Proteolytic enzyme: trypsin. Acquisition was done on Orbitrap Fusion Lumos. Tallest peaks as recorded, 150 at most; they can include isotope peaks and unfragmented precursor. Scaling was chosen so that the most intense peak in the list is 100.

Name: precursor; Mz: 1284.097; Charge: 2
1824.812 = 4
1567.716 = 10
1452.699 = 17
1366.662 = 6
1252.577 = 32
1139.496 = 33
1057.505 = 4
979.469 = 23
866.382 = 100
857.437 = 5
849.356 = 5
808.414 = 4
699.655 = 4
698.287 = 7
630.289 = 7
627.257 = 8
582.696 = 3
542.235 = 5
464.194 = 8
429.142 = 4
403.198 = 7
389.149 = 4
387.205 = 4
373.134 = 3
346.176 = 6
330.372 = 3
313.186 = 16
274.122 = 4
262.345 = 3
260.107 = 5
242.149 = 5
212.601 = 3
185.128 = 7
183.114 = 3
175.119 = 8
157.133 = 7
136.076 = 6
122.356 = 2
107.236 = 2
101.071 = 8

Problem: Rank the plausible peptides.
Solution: ALQMEGLQEDSILC(+57.02)LPAAYC(+57.02)ER, firm

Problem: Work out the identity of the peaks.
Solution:
m/z 101.071: imm(Q)
m/z 136.076: imm(Y)
m/z 157.133: a2
m/z 175.119: y1
m/z 185.128: b2
m/z 242.149: internal-LQ
m/z 260.107: internal-QM
m/z 274.122: internal-LC(+57.02)
m/z 313.186: b3
m/z 373.134: internal-QED
m/z 387.205: internal-ILC(+57.02)
m/z 389.149: internal-QME
m/z 403.198: internal-PAAY
m/z 464.194: y3
m/z 627.257: y4
m/z 630.289: b6
m/z 698.287: y5
m/z 849.356: y7-NH3
m/z 866.382: y7
m/z 979.469: y8
m/z 1139.496: y9
m/z 1252.577: y10
m/z 1452.699: y12
m/z 1567.716: y13
m/z 1824.812: y15

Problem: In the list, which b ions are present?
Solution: b2, b3 and b6.

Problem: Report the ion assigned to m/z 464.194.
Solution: m/z 464.194 is labelled y3, which refers to the last 3 residues (CER), charge 1+.

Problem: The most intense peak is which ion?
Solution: At m/z 866.382 the ion is y7, which denotes the last 7 residues (PAAYCER), charge 1+.

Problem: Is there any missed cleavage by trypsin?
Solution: No missed sites.